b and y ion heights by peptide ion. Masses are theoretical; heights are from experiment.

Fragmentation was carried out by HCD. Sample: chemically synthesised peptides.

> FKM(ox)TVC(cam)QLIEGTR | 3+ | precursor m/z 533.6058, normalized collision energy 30
(175.119) 9 = y1, (276.167) 6 = y2, (276.171) 6 = b2, (288.161) 6 = y5++, (312.165) 2 = b5++, (333.188) 37 = y3, (392.180) 4 = b6++, (423.206) 2 = b3, (456.209) 10 = b7++, (462.231) 92 = y4
(488.748) 4 = y8++, (512.751) 5 = b8++, (524.254) 4 = b4, (569.293) 1 = b9++, (575.315) 100 = y5, (623.322) 11 = b5, (688.399) 33 = y6, (726.371) 12 = y12++, (783.353) 5 = b6, (816.457) 10 = y7
(911.411) 12 = b7, (976.488) 4 = y8, (1024.495) 9 = b8

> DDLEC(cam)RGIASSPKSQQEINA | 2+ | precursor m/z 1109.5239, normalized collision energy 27
(473.188) 19 = b4, (574.283) 10 = y5, (822.886) 10 = b15++, (873.434) 29 = y16++, (886.915) 26 = b16++, (937.955) 12 = y17++, (951.437) 65 = b17++, (959.425) 52 = b8, (994.497) 100 = y18++, (1007.979) 80 = b18++
(1014.521) 48 = y9, (1030.462) 45 = b9, (1052.010) 47 = y19++, (1065.000) 77 = b19++, (1117.494) 32 = b10, (1204.526) 59 = b11, (1259.623) 11 = y12, (1429.674) 20 = b13

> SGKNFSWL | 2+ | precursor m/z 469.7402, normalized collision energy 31
(132.102) 100 = y1, (145.061) 7 = b2, (273.156) 12 = b3, (311.153) 6 = b6++, (318.181) 26 = y2, (387.199) 18 = b4, (404.193) 2 = b7++, (534.267) 28 = b5, (621.299) 76 = b6, (794.420) 3 = y6
(807.378) 27 = b7, (851.441) 5 = y7

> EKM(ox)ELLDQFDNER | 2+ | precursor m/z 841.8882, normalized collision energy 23
(175.119) 15 = y1, (258.145) 15 = b2, (304.162) 5 = y2, (405.180) 14 = b3, (418.204) 46 = y3, (533.231) 24 = y4, (534.223) 12 = b4, (647.307) 21 = b5, (680.300) 35 = y5, (713.319) 17 = y11++
(760.391) 24 = b6, (777.367) 30 = y12++, (808.358) 78 = y6, (875.418) 43 = b7, (923.385) 100 = y7, (1003.477) 7 = b8, (1036.469) 86 = y8, (1149.553) 33 = y9, (1150.545) 14 = b9, (1265.572) 22 = b10
(1278.596) 30 = y10, (1425.631) 23 = y11, (1508.657) 3 = b12

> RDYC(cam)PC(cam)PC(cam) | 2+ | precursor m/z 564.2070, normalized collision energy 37
(179.048) 40 = y1, (272.135) 7 = b2, (276.101) 100 = y2, (298.118) 2 = b4++, (435.199) 8 = b3, (436.132) 3 = y3, (595.229) 42 = b4, (692.282) 5 = b5, (852.313) 17 = b6